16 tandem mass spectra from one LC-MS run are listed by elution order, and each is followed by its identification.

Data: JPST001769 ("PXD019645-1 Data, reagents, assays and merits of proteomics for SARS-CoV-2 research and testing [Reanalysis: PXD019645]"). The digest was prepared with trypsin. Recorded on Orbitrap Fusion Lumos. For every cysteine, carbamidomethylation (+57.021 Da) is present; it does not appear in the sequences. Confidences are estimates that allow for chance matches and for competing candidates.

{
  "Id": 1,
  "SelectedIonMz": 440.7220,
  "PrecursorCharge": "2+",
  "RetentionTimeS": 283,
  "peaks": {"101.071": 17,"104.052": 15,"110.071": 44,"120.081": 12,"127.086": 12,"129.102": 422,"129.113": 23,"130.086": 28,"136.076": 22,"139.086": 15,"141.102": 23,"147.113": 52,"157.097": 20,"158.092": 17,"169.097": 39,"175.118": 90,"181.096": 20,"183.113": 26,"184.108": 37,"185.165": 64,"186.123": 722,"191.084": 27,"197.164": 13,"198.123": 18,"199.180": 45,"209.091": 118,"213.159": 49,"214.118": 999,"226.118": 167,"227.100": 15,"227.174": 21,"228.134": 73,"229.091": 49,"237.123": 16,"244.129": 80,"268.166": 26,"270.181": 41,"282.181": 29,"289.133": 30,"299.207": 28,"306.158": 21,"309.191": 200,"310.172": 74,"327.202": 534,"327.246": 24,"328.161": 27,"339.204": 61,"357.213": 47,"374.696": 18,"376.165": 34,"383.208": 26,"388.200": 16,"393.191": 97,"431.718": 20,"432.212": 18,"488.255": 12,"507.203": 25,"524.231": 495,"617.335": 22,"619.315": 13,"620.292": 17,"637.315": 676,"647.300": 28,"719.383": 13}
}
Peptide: DKLMSMR
How sure: secure
Modified residues: none
Fragment annotation: M immonium 104.052; R immonium 129.113; y1-NH3+ 158.092; y1+ 175.118; b2-H2O+ 226.118; b2-NH3+ 227.100; b2+ 244.129; y2-NH3+ 289.133; y2+ 306.158; b3-H2O+ 339.204; b3+ 357.213; y6-NH3++ 374.696; y3-NH3+ 376.165; y6++ 383.208; y3+ 393.191; precursor-H2O++ 431.718; precursor-NH3++ 432.212; b4+ 488.255; y4-NH3+ 507.203; y4+ 524.231; y5-NH3+ 620.292; y5+ 637.315

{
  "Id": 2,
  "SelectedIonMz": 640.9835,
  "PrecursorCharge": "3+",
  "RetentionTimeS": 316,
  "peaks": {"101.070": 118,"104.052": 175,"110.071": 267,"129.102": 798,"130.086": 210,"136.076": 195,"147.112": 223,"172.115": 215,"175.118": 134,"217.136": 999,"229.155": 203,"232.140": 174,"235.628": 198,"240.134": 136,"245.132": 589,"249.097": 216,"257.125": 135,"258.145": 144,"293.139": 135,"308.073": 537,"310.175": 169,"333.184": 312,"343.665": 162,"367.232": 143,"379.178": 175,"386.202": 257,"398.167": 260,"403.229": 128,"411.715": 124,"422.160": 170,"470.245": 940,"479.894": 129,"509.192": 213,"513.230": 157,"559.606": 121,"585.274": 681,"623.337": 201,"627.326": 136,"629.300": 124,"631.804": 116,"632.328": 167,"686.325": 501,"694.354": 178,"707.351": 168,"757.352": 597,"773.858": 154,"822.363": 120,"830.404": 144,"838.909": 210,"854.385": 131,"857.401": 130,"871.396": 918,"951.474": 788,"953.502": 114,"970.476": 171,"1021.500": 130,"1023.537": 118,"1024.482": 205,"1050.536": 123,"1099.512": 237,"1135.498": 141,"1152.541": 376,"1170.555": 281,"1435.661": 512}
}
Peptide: MLLQHQAEVNATDHTGR
How sure: secure
Modified residues: none
Fragment annotation: Q immonium 101.070; M immonium 104.052; H immonium 110.071; y1+ 175.118; a2+ 217.136; y2+ 232.140; y4++ 235.628; b2+ 245.132; y5++ 293.139; y3+ 333.184; y6++ 343.665; y7++ 379.178; internal VNAT 386.202; b7++ 411.715; y4+ 470.245; y15+++ 559.606; y5+ 585.274; b5+ 623.337; y6+ 686.325; y7+ 757.352; y14-NH3++ 773.858; y15-NH3++ 830.404; y15++ 838.909; y8-NH3+ 854.385; y8+ 871.396; b8+ 951.474; y9+ 970.476; b9+ 1050.536; y10+ 1099.512; y11-H2O+ 1152.541; y11+ 1170.555; y13+ 1435.661

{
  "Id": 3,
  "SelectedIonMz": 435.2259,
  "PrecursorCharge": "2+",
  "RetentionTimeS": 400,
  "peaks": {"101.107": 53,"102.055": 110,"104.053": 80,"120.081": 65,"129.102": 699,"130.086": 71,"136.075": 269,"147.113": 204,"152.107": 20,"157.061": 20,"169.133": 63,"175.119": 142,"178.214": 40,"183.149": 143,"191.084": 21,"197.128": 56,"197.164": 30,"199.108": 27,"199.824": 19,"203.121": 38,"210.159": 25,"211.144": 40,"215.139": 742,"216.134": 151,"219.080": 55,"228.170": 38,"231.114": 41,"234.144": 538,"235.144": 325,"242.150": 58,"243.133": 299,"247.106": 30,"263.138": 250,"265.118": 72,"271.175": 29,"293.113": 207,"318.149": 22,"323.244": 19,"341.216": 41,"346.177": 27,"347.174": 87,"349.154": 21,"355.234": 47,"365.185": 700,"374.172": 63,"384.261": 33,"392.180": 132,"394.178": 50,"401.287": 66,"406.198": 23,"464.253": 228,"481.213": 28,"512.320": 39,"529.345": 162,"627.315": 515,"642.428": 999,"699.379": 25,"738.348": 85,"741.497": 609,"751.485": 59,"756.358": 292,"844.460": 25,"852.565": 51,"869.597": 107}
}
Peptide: LEYVMSK
How sure: secure
Modified residues: none
Fragment annotation: K immonium 101.107; E immonium 102.055; M immonium 104.053; y1-H2O+ 129.102; y1-NH3+ 130.086; Y immonium 136.075; y1+ 147.113; internal MS-CO 191.084; internal VM-CO 203.121; a2+ 215.139; y2-H2O+ 216.134; internal MS 219.080; internal VM 231.114; y2+ 234.144; internal YV-CO 235.144; b2+ 243.133; internal YV 263.138; internal EY-CO 265.118; internal EY 293.113; internal VMS 318.149; y3-H2O+ 347.174; y3+ 365.185; internal EYV-H2O 374.172; internal EYV 392.180; internal YVM 394.178; b3+ 406.198; y4+ 464.253; internal YVMS 481.213; y5+ 627.315; y6-H2O+ 738.348; y6+ 756.358

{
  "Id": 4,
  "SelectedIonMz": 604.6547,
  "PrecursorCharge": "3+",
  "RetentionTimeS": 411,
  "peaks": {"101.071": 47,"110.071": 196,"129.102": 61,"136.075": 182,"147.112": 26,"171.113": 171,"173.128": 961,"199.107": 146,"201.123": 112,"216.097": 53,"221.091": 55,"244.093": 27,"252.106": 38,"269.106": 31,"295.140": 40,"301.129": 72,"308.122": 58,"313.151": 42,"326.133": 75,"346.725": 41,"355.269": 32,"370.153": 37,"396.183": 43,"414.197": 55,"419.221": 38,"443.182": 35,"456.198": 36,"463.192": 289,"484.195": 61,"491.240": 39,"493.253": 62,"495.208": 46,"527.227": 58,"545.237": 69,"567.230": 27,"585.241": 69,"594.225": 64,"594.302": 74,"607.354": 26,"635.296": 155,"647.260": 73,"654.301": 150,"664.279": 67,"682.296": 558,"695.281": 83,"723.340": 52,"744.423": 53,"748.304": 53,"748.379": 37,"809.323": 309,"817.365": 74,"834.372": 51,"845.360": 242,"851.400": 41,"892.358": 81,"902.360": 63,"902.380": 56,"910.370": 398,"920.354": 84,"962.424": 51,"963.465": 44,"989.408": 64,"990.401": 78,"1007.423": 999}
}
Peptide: HKLEVLESQLSEGSQK
How sure: probable
Modified residues: none
Fragment annotation: Q immonium 101.071; H immonium 110.071; y1-H2O+ 129.102; y1+ 147.112; y4+ 419.221; y11-H2O++ 594.302; b5+ 607.354; y6+ 635.296; y7+ 748.379; y9+ 963.465

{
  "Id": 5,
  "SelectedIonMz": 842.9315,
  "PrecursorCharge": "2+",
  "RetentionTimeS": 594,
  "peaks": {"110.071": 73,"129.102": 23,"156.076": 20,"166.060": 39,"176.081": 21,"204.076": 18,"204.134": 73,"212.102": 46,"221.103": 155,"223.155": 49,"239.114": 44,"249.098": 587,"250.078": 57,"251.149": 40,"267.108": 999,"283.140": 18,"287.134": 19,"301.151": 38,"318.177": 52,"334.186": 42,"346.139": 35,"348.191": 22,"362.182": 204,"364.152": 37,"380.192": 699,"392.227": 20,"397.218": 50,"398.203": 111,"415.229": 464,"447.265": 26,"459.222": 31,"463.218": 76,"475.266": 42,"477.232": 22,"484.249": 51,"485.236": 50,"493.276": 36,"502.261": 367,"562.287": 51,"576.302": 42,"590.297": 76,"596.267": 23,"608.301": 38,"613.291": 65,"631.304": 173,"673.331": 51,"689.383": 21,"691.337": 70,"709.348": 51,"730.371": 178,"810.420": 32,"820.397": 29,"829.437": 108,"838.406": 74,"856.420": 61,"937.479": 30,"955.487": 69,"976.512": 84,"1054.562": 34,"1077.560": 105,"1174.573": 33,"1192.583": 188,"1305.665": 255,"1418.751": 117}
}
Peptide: EHIIDTFVVESPNGK
How sure: secure
Modified residues: none
Fragment annotation: H immonium 110.071; y1-H2O+ 129.102; y2+ 204.134; internal PN 212.102; internal HI-CO 223.155; a2+ 239.114; b2-H2O+ 249.098; internal HI 251.149; b2+ 267.108; y3-NH3+ 301.151; y3+ 318.177; internal DTF-H2O 346.139; internal TFV 348.191; b3-H2O+ 362.182; internal DTF 364.152; b3+ 380.192; y4-H2O+ 397.218; y4-NH3+ 398.203; y4+ 415.229; internal DTFV 463.218; b4-H2O+ 475.266; internal IDTF 477.232; y5-H2O+ 484.249; y5-NH3+ 485.236; b4+ 493.276; y5+ 502.261; b5-H2O+ 590.297; b5+ 608.301; y6-H2O+ 613.291; y6+ 631.304; b6-H2O+ 691.337; b6+ 709.348; y7+ 730.371; y8+ 829.437; b7-H2O+ 838.406; b7+ 856.420; b8-H2O+ 937.479; b8+ 955.487; y9+ 976.512; b9+ 1054.562; y10+ 1077.560; y11-H2O+ 1174.573; y11+ 1192.583; y12+ 1305.665; y13+ 1418.751

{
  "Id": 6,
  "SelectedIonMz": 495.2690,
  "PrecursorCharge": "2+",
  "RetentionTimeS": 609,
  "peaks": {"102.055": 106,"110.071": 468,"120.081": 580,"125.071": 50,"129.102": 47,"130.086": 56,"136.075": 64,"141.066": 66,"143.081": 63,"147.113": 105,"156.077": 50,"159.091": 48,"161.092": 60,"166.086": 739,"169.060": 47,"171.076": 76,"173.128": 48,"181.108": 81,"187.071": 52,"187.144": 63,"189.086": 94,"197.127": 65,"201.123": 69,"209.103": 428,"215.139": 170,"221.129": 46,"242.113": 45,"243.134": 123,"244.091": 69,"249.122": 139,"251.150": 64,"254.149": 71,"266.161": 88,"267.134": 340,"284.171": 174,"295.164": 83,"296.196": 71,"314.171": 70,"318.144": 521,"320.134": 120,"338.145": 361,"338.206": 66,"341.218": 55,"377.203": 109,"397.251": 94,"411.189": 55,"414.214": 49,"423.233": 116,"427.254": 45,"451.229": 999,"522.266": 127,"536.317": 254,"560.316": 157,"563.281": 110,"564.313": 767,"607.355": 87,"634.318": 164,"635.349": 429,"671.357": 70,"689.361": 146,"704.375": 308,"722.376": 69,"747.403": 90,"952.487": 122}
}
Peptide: ELLAWTEK
How sure: probable
Modified residues: none
Fragment annotation: a1+ 102.055; y1-H2O+ 129.102; y1-NH3+ 130.086; y1+ 147.113; W immonium 159.091; a2+ 215.139; b2+ 243.134; b3-H2O+ 338.206; y3+ 377.203; b4+ 427.254; y4+ 563.281; y5+ 634.318; y6+ 747.403

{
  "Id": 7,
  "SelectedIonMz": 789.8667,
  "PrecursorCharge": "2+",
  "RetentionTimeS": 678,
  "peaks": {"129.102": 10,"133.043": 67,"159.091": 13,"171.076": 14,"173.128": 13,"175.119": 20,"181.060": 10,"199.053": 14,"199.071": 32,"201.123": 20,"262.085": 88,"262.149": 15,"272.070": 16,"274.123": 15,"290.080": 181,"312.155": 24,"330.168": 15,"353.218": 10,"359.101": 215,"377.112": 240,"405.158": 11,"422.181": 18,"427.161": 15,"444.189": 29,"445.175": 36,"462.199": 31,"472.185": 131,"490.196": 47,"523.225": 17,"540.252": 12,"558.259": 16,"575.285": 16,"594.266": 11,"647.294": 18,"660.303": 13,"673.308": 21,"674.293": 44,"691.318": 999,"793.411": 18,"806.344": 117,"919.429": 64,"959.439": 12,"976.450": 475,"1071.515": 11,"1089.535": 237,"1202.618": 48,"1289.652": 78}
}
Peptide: CESLLGLDPATCSR
How sure: secure
Modified residues: only the fixed ones
Fragment annotation: a1+ 133.043; internal SL-CO 173.128; y1+ 175.119; internal SL 201.123; a2+ 262.085; y2+ 262.149; b2-H2O+ 272.070; b2+ 290.080; internal ESL-H2O 312.155; internal ESL 330.168; b3-H2O+ 359.101; b3+ 377.112; y3-NH3+ 405.158; y3+ 422.181; a4+ 462.199; b4-H2O+ 472.185; b4+ 490.196; y4+ 523.225; y5+ 594.266; b6+ 660.303; y6-H2O+ 673.308; y6-NH3+ 674.293; y6+ 691.318; y7+ 806.344; y8+ 919.429; y9+ 976.450; y10-H2O+ 1071.515; y10+ 1089.535; y11+ 1202.618; y12+ 1289.652

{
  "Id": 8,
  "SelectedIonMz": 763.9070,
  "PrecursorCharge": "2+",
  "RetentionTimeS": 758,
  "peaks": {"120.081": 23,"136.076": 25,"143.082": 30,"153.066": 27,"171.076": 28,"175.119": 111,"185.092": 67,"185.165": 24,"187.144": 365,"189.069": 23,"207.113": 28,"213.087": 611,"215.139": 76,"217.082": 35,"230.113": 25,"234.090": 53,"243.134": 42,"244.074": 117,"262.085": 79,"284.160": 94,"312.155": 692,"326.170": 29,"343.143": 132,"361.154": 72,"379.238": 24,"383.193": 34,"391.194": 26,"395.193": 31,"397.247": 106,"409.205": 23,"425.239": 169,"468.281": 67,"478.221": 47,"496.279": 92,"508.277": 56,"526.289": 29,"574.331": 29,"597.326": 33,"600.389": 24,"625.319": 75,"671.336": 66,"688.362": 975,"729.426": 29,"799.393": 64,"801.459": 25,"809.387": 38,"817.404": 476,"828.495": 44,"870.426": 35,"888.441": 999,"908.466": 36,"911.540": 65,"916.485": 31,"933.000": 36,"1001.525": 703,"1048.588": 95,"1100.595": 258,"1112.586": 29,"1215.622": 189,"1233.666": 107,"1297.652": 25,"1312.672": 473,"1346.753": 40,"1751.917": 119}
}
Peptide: TLPDVLAEPLSSER
How sure: secure
Modified residues: none
Fragment annotation: y1+ 175.119; internal PD-CO 185.092; a2+ 187.144; internal PD 213.087; b2+ 215.139; internal SE 217.082; internal PDV 312.155; internal LPD 326.170; y3+ 391.194; y7++ 409.205; internal LPDV 425.239; y4+ 478.221; internal PDVLA 496.279; b5-H2O+ 508.277; b5+ 526.289; internal PDVLAE 625.319; y6-NH3+ 671.336; y6+ 688.362; y7-H2O+ 799.393; y7+ 817.404; y8-H2O+ 870.426; y8+ 888.441; y9+ 1001.525; y10+ 1100.595; y11+ 1215.622; y12+ 1312.672

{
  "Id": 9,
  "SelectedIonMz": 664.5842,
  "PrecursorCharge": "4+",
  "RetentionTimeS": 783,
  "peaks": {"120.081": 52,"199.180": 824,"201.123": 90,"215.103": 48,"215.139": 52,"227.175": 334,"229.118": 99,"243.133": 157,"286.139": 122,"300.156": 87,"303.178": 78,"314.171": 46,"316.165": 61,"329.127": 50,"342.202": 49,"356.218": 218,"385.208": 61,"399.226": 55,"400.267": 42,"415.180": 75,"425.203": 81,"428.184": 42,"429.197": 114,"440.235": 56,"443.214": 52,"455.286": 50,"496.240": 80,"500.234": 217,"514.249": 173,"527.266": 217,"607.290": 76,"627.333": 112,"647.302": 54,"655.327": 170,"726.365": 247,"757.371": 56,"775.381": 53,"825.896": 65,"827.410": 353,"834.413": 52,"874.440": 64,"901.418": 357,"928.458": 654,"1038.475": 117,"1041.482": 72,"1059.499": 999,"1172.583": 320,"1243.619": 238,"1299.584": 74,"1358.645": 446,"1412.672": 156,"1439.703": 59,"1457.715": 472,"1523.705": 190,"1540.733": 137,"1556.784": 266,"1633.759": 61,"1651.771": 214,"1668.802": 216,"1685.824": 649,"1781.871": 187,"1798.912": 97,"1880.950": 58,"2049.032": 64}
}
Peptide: FSVICPAVLQQLNFHPCEDRPK
How sure: probable
Modified residues: only the fixed ones
Fragment annotation: F immonium 120.081; b3-H2O+ 316.165; internal CPA 329.127; y3+ 400.267; y12+++ 514.249; b5+ 607.290; b7-H2O+ 757.371; b7+ 775.381; y13-H2O++ 825.896; b8+ 874.440; y7+ 901.418; y8+ 1038.475; y10+ 1299.584; y11+ 1412.672; y12-NH3+ 1523.705; y12+ 1540.733; y13-NH3+ 1651.771; y13+ 1668.802; y14+ 1781.871; y15+ 1880.950; y17+ 2049.032

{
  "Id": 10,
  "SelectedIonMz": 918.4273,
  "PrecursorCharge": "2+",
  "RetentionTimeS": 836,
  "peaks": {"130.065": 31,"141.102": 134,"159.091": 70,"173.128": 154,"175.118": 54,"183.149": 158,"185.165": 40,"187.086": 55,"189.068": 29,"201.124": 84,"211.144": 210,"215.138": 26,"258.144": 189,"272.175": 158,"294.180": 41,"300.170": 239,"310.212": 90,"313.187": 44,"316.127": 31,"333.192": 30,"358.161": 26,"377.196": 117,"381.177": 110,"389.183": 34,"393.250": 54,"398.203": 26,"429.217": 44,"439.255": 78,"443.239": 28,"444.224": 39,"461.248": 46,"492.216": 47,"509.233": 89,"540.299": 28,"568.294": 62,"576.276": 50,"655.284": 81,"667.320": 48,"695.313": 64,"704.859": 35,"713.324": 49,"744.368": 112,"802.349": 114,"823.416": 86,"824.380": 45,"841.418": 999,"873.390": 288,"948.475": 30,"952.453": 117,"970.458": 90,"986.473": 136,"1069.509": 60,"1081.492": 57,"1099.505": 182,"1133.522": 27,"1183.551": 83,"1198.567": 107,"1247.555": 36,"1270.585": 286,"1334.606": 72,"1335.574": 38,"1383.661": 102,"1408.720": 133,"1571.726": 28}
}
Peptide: TVGMLSNM(+15.99)IAFYDMAR
How sure: secure
Modified residues: oxidation on M8
Fragment annotation: a2+ 173.128; y1+ 175.118; b2+ 201.124; b3+ 258.144; y3+ 377.196; b4+ 389.183; y4+ 492.216; y5+ 655.284; y6+ 802.349; y7+ 873.390; y8+ 986.473; y9-CH4SO+ 1069.509; y9+ 1133.522; y10-CH4SO+ 1183.551; y10+ 1247.555; y11-CH4SO+ 1270.585; y11+ 1334.606; y12-CH4SO+ 1383.661; y14-CH4SO+ 1571.726

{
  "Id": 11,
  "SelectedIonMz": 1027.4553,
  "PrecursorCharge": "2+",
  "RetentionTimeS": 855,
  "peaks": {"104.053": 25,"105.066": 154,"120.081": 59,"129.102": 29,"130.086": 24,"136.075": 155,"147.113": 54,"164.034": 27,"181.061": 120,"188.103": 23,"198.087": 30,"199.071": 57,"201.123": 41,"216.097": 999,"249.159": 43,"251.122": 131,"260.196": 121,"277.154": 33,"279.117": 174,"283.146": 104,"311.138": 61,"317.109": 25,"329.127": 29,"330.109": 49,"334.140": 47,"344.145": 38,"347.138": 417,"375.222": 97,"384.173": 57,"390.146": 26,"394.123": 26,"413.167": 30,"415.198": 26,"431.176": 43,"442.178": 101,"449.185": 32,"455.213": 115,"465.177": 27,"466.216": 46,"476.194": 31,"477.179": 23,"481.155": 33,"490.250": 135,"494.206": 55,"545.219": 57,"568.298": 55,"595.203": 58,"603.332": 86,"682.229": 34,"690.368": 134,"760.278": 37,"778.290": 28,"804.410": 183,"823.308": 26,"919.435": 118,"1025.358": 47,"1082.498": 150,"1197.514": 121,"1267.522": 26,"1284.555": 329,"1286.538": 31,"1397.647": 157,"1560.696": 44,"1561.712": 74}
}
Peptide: SQMFYLSDYDNSLDDLK
How sure: secure
Modified residues: none
Fragment annotation: M immonium 104.053; F immonium 120.081; y1-H2O+ 129.102; y1-NH3+ 130.086; Y immonium 136.075; y1+ 147.113; a2+ 188.103; b2-H2O+ 198.087; b2-NH3+ 199.071; internal LS 201.123; b2+ 216.097; internal YL-CO 249.159; internal MF-CO 251.122; y2+ 260.196; internal YL 277.154; internal MF 279.117; internal FY-CO 283.146; internal FY 311.138; internal DNS 317.109; b3-H2O+ 329.127; b3-NH3+ 330.109; internal LDD 344.145; b3+ 347.138; y3+ 375.222; internal DYD 394.123; internal SLDD 431.176; internal MFY 442.178; b4-H2O+ 476.194; b4-NH3+ 477.179; internal SDYD 481.155; y4+ 490.250; b4+ 494.206; y5+ 603.332; y6+ 690.368; y7+ 804.410; y8+ 919.435; y9+ 1082.498; y10+ 1197.514; y11-NH3+ 1267.522; y11+ 1284.555; y12+ 1397.647; y13+ 1560.696; y13+ isotope 1561.712

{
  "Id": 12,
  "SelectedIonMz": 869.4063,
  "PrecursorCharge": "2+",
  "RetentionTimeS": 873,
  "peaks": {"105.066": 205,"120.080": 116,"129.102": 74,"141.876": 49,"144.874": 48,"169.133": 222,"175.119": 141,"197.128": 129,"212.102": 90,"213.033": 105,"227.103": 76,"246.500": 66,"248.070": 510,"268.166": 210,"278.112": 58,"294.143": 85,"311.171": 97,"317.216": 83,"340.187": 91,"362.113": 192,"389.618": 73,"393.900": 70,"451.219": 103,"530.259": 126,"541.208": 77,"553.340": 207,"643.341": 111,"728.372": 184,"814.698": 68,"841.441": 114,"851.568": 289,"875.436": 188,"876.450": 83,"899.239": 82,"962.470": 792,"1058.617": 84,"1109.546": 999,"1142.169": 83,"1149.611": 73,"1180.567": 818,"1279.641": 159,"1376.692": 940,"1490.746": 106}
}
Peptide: SCNPVAFSFYNYLR
How sure: secure
Modified residues: only the fixed ones
Fragment annotation: F immonium 120.080; internal PV-CO 169.133; y1+ 175.119; internal PV 197.128; internal NP 212.102; b2+ 248.070; internal PVA 268.166; internal YN 278.112; internal NPV 311.171; b3+ 362.113; b5-NH3+ 541.208; y5+ 728.372; y6+ 875.436; y7+ 962.470; y8+ 1109.546; y9+ 1180.567; y10+ 1279.641; y11+ 1376.692; y12+ 1490.746

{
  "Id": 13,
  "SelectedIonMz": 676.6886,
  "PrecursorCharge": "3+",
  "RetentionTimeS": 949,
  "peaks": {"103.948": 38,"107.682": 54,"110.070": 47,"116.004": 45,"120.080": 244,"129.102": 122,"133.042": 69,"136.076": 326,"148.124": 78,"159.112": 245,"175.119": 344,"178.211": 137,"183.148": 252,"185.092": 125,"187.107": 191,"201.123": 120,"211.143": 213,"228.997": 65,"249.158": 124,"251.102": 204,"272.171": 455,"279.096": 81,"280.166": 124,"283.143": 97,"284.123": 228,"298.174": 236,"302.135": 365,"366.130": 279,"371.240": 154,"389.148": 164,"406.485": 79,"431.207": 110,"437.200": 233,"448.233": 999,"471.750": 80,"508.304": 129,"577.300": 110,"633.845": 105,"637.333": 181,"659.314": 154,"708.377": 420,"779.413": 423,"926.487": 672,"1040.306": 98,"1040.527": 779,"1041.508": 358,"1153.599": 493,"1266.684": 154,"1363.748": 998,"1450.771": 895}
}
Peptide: VSDYISPLLNFAAEHVPR
How sure: secure
Modified residues: none
Fragment annotation: H immonium 110.070; F immonium 120.080; Y immonium 136.076; a2+ 159.112; y1+ 175.119; internal PL-CO 183.148; internal SP 185.092; b2+ 187.107; internal IS 201.123; internal PL 211.143; internal DY-CO 251.102; y2+ 272.171; internal DY 279.096; internal ISP-H2O 280.166; b3-H2O+ 284.123; internal ISP 298.174; b3+ 302.135; internal SDY 366.130; y3+ 371.240; y4+ 508.304; y10++ 577.300; y11++ 633.845; y5+ 637.333; y6+ 708.377; y7+ 779.413; y8+ 926.487; y9+ 1040.527; y10+ 1153.599; y11+ 1266.684; y12+ 1363.748; y13+ 1450.771

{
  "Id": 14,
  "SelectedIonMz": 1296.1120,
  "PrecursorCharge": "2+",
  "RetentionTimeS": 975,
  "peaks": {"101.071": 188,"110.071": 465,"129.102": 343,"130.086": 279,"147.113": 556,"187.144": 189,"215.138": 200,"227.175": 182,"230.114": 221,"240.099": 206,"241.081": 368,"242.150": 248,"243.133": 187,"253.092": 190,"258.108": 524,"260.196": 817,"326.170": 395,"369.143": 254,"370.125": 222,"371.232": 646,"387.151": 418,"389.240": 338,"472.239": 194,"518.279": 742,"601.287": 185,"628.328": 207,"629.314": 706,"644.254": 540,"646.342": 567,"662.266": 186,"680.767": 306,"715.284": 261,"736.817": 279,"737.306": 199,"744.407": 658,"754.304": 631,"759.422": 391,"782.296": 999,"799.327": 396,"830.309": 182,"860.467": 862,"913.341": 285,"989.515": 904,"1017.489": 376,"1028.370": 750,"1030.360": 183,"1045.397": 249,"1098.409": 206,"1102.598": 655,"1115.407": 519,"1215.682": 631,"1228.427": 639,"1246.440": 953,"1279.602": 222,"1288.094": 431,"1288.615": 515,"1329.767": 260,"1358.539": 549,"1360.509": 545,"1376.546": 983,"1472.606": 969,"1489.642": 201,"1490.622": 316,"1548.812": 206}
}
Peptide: QESTTDHMDSMLLLETLQEELK
How sure: secure
Modified residues: none
Fragment annotation: a1+ 101.071; H immonium 110.071; y1-H2O+ 129.102; y1-NH3+ 130.086; y1+ 147.113; internal TL-CO 187.144; internal TL 215.138; internal LL 227.175; a2+ 230.114; b2-H2O+ 240.099; b2-NH3+ 241.081; internal LQ 242.150; internal LE 243.133; internal DH 253.092; b2+ 258.108; y2+ 260.196; internal QEE-H2O 369.143; y3-H2O+ 371.232; internal QEE 387.151; y3+ 389.240; internal ETLQ 472.239; y4+ 518.279; y5-H2O+ 628.328; y5-NH3+ 629.314; b6-H2O+ 644.254; y5+ 646.342; b6+ 662.266; b13-NH3++ 736.817; y6+ 759.422; b7-NH3+ 782.296; b7+ 799.327; y7+ 860.467; b8-NH3+ 913.341; y8+ 989.515; b9-NH3+ 1028.370; b9+ 1045.397; y9+ 1102.598; b10-NH3+ 1115.407; y10+ 1215.682; b11-NH3+ 1246.440; b12-H2O+ 1358.539; b12+ 1376.546; b13-NH3+ 1472.606; b13+ 1489.642

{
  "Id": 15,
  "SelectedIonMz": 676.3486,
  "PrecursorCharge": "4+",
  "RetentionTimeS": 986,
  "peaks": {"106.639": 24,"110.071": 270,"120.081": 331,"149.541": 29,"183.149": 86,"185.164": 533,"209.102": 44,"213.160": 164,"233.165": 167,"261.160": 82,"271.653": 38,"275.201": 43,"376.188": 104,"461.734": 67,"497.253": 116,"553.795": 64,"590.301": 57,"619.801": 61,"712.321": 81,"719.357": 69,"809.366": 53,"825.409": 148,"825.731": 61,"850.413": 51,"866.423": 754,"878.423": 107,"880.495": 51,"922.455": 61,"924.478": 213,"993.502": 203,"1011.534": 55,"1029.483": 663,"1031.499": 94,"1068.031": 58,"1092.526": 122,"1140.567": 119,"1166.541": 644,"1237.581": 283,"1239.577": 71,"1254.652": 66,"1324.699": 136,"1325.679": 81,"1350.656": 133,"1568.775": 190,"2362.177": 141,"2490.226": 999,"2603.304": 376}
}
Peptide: VLEARPEEPIAFLAHYFENMGLR
How sure: secure
Modified residues: none
Fragment annotation: H immonium 110.071; F immonium 120.081; a2+ 185.164; internal AH 209.102; b2+ 213.160; internal FL-CO 233.165; internal FL 261.160; y5+ 590.301; y6+ 719.357; y7+ 866.423; b8+ 924.478; y8+ 1029.483; y9+ 1166.541; y10+ 1237.581; y11+ 1350.656; y13+ 1568.775; y21+ 2490.226; y22+ 2603.304

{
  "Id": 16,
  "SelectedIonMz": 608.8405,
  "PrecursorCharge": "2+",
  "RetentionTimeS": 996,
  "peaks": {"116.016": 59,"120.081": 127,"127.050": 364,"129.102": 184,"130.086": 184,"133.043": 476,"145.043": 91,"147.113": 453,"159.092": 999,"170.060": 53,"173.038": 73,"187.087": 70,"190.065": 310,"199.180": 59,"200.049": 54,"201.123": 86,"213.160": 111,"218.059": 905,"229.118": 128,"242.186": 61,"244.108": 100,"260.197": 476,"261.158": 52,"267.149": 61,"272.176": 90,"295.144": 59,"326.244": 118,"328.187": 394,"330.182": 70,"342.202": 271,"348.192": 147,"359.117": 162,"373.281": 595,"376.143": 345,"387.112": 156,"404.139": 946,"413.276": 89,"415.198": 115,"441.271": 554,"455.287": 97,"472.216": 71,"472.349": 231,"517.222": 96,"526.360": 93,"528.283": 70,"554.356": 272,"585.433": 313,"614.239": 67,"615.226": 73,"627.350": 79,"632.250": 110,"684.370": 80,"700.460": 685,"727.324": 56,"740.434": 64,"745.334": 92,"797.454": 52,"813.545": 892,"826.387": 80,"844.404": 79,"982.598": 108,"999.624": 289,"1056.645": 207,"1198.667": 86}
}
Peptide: CGWLDLVLLK
How sure: secure
Modified residues: only the fixed ones
Fragment annotation: y1-H2O+ 129.102; y1-NH3+ 130.086; a1+ 133.043; y1+ 147.113; W immonium 159.092; a2+ 190.065; b2-H2O+ 200.049; internal LD-CO 201.123; internal LV 213.160; b2+ 218.059; internal LD 229.118; y2-H2O+ 242.186; internal GW 244.108; y2+ 260.197; internal LVL 326.244; internal DLV 328.187; internal LDL 342.202; y3+ 373.281; a3+ 376.143; b3+ 404.139; internal WLD 415.198; internal LDLV 441.271; internal GWLD 472.216; y4+ 472.349; b4+ 517.222; internal WLDL 528.283; y5+ 585.433; b5-H2O+ 614.239; b5+ 632.250; y6+ 700.460; b6-H2O+ 727.324; b6+ 745.334; y7+ 813.545; b7-H2O+ 826.387; b7+ 844.404; y8-NH3+ 982.598; y8+ 999.624; y9+ 1056.645